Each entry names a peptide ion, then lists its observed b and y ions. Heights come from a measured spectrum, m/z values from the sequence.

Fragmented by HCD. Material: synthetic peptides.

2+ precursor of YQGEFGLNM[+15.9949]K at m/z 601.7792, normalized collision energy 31
m/z:147.113 intensity:9 ann:y(1)+, m/z:292.129 intensity:41 ann:b(2)+, m/z:294.148 intensity:12 ann:y(2)+, m/z:349.151 intensity:8 ann:b(3)+, m/z:363.186 intensity:3 ann:y(6)++, m/z:408.191 intensity:18 ann:y(3)+, m/z:478.193 intensity:4 ann:b(4)+, m/z:520.247 intensity:1 ann:y(9)++, m/z:521.275 intensity:6 ann:y(4)+, m/z:578.297 intensity:26 ann:y(5)+
m/z:725.365 intensity:29 ann:y(6)+, m/z:854.408 intensity:6 ann:y(7)+, m/z:911.429 intensity:100 ann:y(8)+, m/z:1039.488 intensity:4 ann:y(9)+

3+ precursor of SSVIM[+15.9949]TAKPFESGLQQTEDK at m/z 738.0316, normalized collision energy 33
m/z:147.113 intensity:20 ann:y(1)+, m/z:175.071 intensity:30 ann:b(2)+, m/z:262.140 intensity:33 ann:y(2)+, m/z:274.140 intensity:57 ann:b(3)+, m/z:374.677 intensity:3 ann:y(6)++, m/z:387.224 intensity:19 ann:b(4)+, m/z:391.182 intensity:14 ann:y(3)+, m/z:431.219 intensity:6 ann:y(7)++, m/z:492.230 intensity:36 ann:y(4)+, m/z:503.246 intensity:3 ann:y(9)++
m/z:534.259 intensity:6 ann:b(5)+, m/z:620.289 intensity:29 ann:y(5)+, m/z:635.307 intensity:3 ann:b(6)+, m/z:689.828 intensity:26 ann:y(12)++, m/z:706.344 intensity:7 ann:b(7)+, m/z:748.347 intensity:41 ann:y(6)+, m/z:753.875 intensity:30 ann:y(13)++, m/z:789.394 intensity:13 ann:y(14)++, m/z:839.918 intensity:30 ann:y(15)++, m/z:861.431 intensity:19 ann:y(7)+
m/z:913.435 intensity:70 ann:y(16)++, m/z:918.453 intensity:31 ann:y(8)+, m/z:969.977 intensity:39 ann:y(17)++, m/z:1005.485 intensity:56 ann:y(9)+, m/z:1019.512 intensity:3 ann:y(18)++, m/z:1134.527 intensity:19 ann:y(10)+, m/z:1207.603 intensity:3 ann:b(11)+, m/z:1281.596 intensity:10 ann:y(11)+, m/z:1351.656 intensity:1 ann:b(13)+, m/z:1378.649 intensity:100 ann:y(12)+
m/z:1506.743 intensity:3 ann:y(13)+

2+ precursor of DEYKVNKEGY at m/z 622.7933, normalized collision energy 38
m/z:182.081 intensity:64 ann:y(1)+, m/z:239.103 intensity:37 ann:y(2)+, m/z:245.077 intensity:100 ann:b(2)+, m/z:408.140 intensity:14 ann:b(3)+, m/z:419.227 intensity:18 ann:y(7)++, m/z:496.240 intensity:33 ann:y(4)+, m/z:500.759 intensity:11 ann:y(8)++, m/z:503.746 intensity:8 ann:b(8)++, m/z:532.256 intensity:8 ann:b(9)++, m/z:536.235 intensity:8 ann:b(4)+
m/z:610.283 intensity:35 ann:y(5)+, m/z:635.304 intensity:27 ann:b(5)+, m/z:709.352 intensity:46 ann:y(6)+, m/z:749.346 intensity:12 ann:b(6)+, m/z:837.446 intensity:39 ann:y(7)+, m/z:1000.510 intensity:9 ann:y(8)+

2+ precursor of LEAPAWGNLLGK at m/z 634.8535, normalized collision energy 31
m/z:147.113 intensity:3 ann:y(1)+, m/z:204.134 intensity:14 ann:y(2)+, m/z:243.134 intensity:100 ann:b(2)+, m/z:314.171 intensity:22 ann:b(3)+, m/z:317.218 intensity:6 ann:y(3)+, m/z:411.224 intensity:1 ann:b(4)+, m/z:430.302 intensity:3 ann:y(4)+, m/z:478.272 intensity:95 ann:y(9)++, m/z:482.261 intensity:2 ann:b(5)+, m/z:513.790 intensity:34 ann:y(10)++
m/z:544.345 intensity:3 ann:y(5)+, m/z:601.367 intensity:28 ann:y(6)+, m/z:668.340 intensity:2 ann:b(6)+, m/z:787.446 intensity:33 ann:y(7)+, m/z:858.483 intensity:23 ann:y(8)+, m/z:955.536 intensity:57 ann:y(9)+, m/z:1026.573 intensity:22 ann:y(10)+, m/z:1155.616 intensity:3 ann:y(11)+

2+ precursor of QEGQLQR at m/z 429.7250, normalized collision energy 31
m/z:175.119 intensity:47 ann:y(1)+, m/z:258.108 intensity:5 ann:b(2)+, m/z:303.178 intensity:49 ann:y(2)+, m/z:315.130 intensity:17 ann:b(3)+, m/z:416.262 intensity:78 ann:y(3)+, m/z:601.342 intensity:100 ann:y(5)+, m/z:730.384 intensity:20 ann:y(6)+

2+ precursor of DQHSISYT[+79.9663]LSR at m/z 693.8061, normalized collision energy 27
m/z:175.119 intensity:22 ann:y(1)+, m/z:244.093 intensity:21 ann:b(2)+, m/z:381.152 intensity:100 ann:b(3)+, m/z:468.184 intensity:54 ann:b(4)+, m/z:556.249 intensity:6 ann:y(4)+, m/z:572.263 intensity:40 ann:y(9)++, m/z:581.268 intensity:23 ann:b(5)+, m/z:668.300 intensity:23 ann:b(6)+, m/z:719.312 intensity:9 ann:y(5)+, m/z:806.344 intensity:30 ann:y(6)+
m/z:919.428 intensity:20 ann:y(7)+, m/z:1006.461 intensity:34 ann:y(8)+, m/z:1143.519 intensity:16 ann:y(9)+

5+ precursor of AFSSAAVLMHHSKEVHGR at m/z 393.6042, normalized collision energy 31
m/z:175.119 intensity:27 ann:y(1)+, m/z:185.103 intensity:22 ann:y(3)++, m/z:219.113 intensity:27 ann:b(2)+, m/z:232.140 intensity:37 ann:y(2)+, m/z:234.638 intensity:17 ann:y(4)++, m/z:306.145 intensity:8 ann:b(3)+, m/z:362.857 intensity:38 ann:y(9)+++, m/z:369.199 intensity:61 ann:y(3)+, m/z:393.177 intensity:2 ann:b(4)+, m/z:406.537 intensity:23 ann:y(10)+++
m/z:406.722 intensity:17 ann:y(7)++, m/z:444.231 intensity:32 ann:y(11)+++, m/z:464.214 intensity:16 ann:b(5)+, m/z:468.268 intensity:48 ann:y(4)+, m/z:475.252 intensity:100 ann:y(8)++, m/z:477.254 intensity:9 ann:y(12)+++, m/z:500.933 intensity:2 ann:y(13)+++, m/z:508.255 intensity:7 ann:b(10)++, m/z:543.781 intensity:75 ann:y(9)++, m/z:597.310 intensity:48 ann:y(5)+
m/z:609.301 intensity:48 ann:y(10)++, m/z:665.844 intensity:59 ann:y(11)++, m/z:715.378 intensity:17 ann:y(12)++, m/z:725.405 intensity:32 ann:y(6)+, m/z:750.896 intensity:14 ann:y(13)++, m/z:786.415 intensity:4 ann:y(14)++, m/z:812.437 intensity:83 ann:y(7)+, m/z:949.496 intensity:54 ann:y(8)+, m/z:1086.555 intensity:7 ann:y(9)+

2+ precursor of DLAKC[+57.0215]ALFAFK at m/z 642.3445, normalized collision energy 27
m/z:147.113 intensity:40 ann:y(1)+, m/z:229.118 intensity:63 ann:b(2)+, m/z:294.181 intensity:50 ann:y(2)+, m/z:300.155 intensity:19 ann:b(3)+, m/z:365.218 intensity:30 ann:y(3)+, m/z:386.705 intensity:2 ann:b(7)++, m/z:428.250 intensity:6 ann:b(4)+, m/z:460.239 intensity:9 ann:b(8)++, m/z:492.770 intensity:59 ann:y(8)++, m/z:495.758 intensity:6 ann:b(9)++
m/z:512.287 intensity:25 ann:y(4)+, m/z:528.289 intensity:100 ann:y(9)++, m/z:584.831 intensity:53 ann:y(10)++, m/z:588.281 intensity:11 ann:b(5)+, m/z:625.371 intensity:14 ann:y(5)+, m/z:659.318 intensity:9 ann:b(6)+, m/z:696.408 intensity:25 ann:y(6)+, m/z:772.402 intensity:16 ann:b(7)+, m/z:856.439 intensity:90 ann:y(7)+, m/z:919.471 intensity:12 ann:b(8)+
m/z:984.534 intensity:34 ann:y(8)+, m/z:990.508 intensity:24 ann:b(9)+, m/z:1055.571 intensity:26 ann:y(9)+, m/z:1137.576 intensity:11 ann:b(10)+

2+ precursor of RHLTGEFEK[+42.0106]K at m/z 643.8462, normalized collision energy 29
m/z:147.113 intensity:42 ann:y(1)+, m/z:317.218 intensity:91 ann:y(2)+, m/z:485.741 intensity:6 ann:b(8)++, m/z:508.299 intensity:5 ann:b(4)+, m/z:565.796 intensity:5 ann:y(9)++, m/z:570.793 intensity:28 ann:b(9)++, m/z:593.329 intensity:16 ann:y(4)+, m/z:694.363 intensity:34 ann:b(6)+, m/z:779.393 intensity:6 ann:y(6)+, m/z:841.432 intensity:24 ann:b(7)+
m/z:880.441 intensity:18 ann:y(7)+, m/z:970.474 intensity:100 ann:b(8)+, m/z:993.525 intensity:4 ann:y(8)+, m/z:1130.584 intensity:14 ann:y(9)+, m/z:1140.580 intensity:55 ann:b(9)+

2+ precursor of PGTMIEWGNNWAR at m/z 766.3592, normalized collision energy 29
m/z:155.081 intensity:14 ann:b(2)+, m/z:175.119 intensity:14 ann:y(1)+, m/z:246.156 intensity:5 ann:y(2)+, m/z:256.129 intensity:41 ann:b(3)+, m/z:359.175 intensity:17 ann:y(6)++, m/z:387.170 intensity:39 ann:b(4)+, m/z:432.235 intensity:4 ann:y(3)+, m/z:500.254 intensity:17 ann:b(5)+, m/z:629.296 intensity:11 ann:b(6)+, m/z:660.321 intensity:6 ann:y(5)+
m/z:717.343 intensity:52 ann:y(6)+, m/z:903.422 intensity:67 ann:y(7)+, m/z:1032.465 intensity:100 ann:y(8)+, m/z:1145.549 intensity:52 ann:y(9)+, m/z:1276.589 intensity:18 ann:y(10)+, m/z:1377.637 intensity:6 ann:y(11)+, m/z:1434.658 intensity:16 ann:y(12)+